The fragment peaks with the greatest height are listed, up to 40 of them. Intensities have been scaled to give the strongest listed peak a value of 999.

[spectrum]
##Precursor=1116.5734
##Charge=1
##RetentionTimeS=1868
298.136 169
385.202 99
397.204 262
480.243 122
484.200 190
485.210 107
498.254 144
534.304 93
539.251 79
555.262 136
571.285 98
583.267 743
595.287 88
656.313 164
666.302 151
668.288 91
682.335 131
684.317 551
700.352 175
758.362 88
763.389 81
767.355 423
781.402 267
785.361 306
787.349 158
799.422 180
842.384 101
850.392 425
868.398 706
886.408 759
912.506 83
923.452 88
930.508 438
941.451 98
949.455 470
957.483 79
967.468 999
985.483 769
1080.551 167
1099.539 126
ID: GEPAEVTTTVL
ID confidence: 99%
Formula: C48H81N11O19
Theoretical neutral mass: 1115.5710 Da
Cleavages seen: 7 of 10
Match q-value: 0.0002
Taxon: Homo sapiens
Neutral mass: 1115.566 Da
Annotation: internal EPA = 298.136, internal PAEV = 397.204, b(5) = 484.200, b(5) M+1 = 485.210, internal PAEVT = 498.254, y(5) = 534.304, b(6) = 583.267, a(7) = 656.313, b(7)-H2O = 666.302, b(7) = 684.317, b(8)-H2O = 767.355, b(8) = 785.361, b(9)-H2O = 868.398, b(9) = 886.408, y(9) = 930.508, a(10) = 957.483, b(10)-H2O = 967.468, b(10) = 985.483, prec-NH3 = 1099.539

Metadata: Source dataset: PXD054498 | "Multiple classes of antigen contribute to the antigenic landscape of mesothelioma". The biological source of the sample is Homo sapiens. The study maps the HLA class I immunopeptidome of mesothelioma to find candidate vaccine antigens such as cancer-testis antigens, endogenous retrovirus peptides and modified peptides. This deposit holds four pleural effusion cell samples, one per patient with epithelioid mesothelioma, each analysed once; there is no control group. Pleural effusion cells lysed; HLA class I complexes immunoprecipitated with W6/32 on Protein A resin, eluted with 10% acetic acid, filtered through a 5 kDa cutoff; Evosep One Whisper 20 SPD, timsTOF Pro 2 DDA with iRT peptides. Recorded for this sample: material: pleural effusion cells; clinical group: epithelioid malignant pleural mesothelioma; extract: HLA class I peptides (W6/32 immunoprecipitation). Take into account that no protease digestion was applied to these peptides. Which instrument? Bruker Daltonics timsTOF series.